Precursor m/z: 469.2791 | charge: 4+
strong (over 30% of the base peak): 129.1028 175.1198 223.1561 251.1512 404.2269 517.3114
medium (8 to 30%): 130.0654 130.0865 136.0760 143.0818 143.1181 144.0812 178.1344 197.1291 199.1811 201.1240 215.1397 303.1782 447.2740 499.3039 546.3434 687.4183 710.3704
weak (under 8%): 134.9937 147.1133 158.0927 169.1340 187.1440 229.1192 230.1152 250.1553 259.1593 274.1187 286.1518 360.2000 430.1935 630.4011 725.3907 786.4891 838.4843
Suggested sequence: HLPVVN(+0.98)GKEIVGILTQR [strong]
Precursor mass error: +4.7 ppm
Matched intensity: 72%
Cleavages seen: 10 of 16
Precursor neutral mass: 1873.087 Da
Interpreted peaks: 158.0927 -> y1-NH3, 169.1340 -> internal-PV-CO, 175.1198 -> y1, 187.1440 -> internal-LT-CO, 197.1291 -> internal-PV, 215.1397 -> internal-LT, 223.1561 -> a2, 230.1152 -> internal-TQ, 250.1553 -> y4-H2O^2, 251.1512 -> b2, 259.1593 -> y4^2, 286.1518 -> y2-NH3, 303.1782 -> y2, 404.2269 -> y3, 430.1935 -> internal-N(+0.98)GKE, 447.2740 -> b4, 499.3039 -> y4-H2O, 517.3114 -> y4, 546.3434 -> b5, 630.4011 -> y5, 687.4183 -> y6, 786.4891 -> y7

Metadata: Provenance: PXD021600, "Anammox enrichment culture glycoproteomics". Organisms in this study: Candidatus Kuenenia stuttgartensis and Candidatus Brocadia sapporoensis. Conditions of this sample: material: enrichment culture biomass. Peptides were produced with trypsin as the protease. Instrument: Q Exactive (fragmentation by HCD).